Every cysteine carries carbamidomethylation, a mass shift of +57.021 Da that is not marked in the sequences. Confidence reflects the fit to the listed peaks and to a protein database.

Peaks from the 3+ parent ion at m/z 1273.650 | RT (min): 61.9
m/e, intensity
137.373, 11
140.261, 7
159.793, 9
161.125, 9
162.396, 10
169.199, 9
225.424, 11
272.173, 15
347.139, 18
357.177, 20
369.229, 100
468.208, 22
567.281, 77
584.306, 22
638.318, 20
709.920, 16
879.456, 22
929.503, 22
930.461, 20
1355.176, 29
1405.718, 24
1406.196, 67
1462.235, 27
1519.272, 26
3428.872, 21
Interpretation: QVEQVAQLLTGSPELQLQFSNDIYSTYHLFPPR
Confidence: 90%
From protein: m7GpppX diphosphatase (DCPS, Q96C86) | Location: 90-122 | Neutral mass: 3817.928 Da
Marked peaks: 272.173 -> y2 | 357.177 -> b3 | 369.229 -> y3 | 468.208 -> b4-NH3 | 567.281 -> b5-NH3 | 584.306 -> b5 | 638.318 -> b6-NH3 | 879.456 -> b8-NH3 | 929.503 -> y7 | 1355.176 -> y23++ | 1405.718 -> y24++ | 1462.235 -> y25++

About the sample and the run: The sample under study is from Homo sapiens. Fragmentation was carried out by HCD.